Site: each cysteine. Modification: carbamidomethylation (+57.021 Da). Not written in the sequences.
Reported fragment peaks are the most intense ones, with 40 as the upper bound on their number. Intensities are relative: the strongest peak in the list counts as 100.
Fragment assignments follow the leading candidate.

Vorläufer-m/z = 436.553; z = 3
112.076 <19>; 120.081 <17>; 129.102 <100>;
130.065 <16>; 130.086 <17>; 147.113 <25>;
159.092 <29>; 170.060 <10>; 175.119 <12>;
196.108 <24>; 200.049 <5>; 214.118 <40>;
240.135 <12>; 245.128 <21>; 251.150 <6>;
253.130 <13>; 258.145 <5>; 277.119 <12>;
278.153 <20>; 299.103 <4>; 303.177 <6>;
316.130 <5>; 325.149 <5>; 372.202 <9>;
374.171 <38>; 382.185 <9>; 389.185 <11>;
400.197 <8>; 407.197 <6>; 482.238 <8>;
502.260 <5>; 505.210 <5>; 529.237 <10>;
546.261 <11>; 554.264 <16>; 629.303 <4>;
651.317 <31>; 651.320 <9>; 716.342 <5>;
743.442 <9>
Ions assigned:
147.113,y1 +K
278.153,y2 +M
407.197,y3 +E
554.264,y4 +F
651.317,y5 +P
214.118,b2 +[+27.9949]-GK
400.197,b3 +W
529.237,b4 +E
129.102,y1-H2O
130.086,y1-NH3
389.185,y3-H2O
196.108,b2-H2O
382.185,b3-H2O
372.202,a3
240.135,internal EK-H2O
245.128,internal PF
258.145,internal EK
277.119,internal FE
316.130,internal WE
374.171,internal PFE
505.210,internal PFEM
120.081,immonium F
159.092,immonium W
Likeliest peptide: [+27.9949]-GKWEKPFEMK (very likely, 85%)
PTMs: formylation on the N-terminus | Intensity explained: 76% | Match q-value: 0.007 | Source protein: Alpha-1-antiproteinase (SERPINA1, P34955) | Species: Bos taurus | Precursor neutral mass: 1306.637 Da | Order taken from the database: G1-K2

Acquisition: The sample was taken from Mus musculus. Experimental condition: material: small intestine-derived extracellular vesicles; treatment: high-fat diet; extract: ultracentrifugation and sucrose cushion EV pellet. The digestion used trypsin. The instrument in this experiment was Q Exactive HF.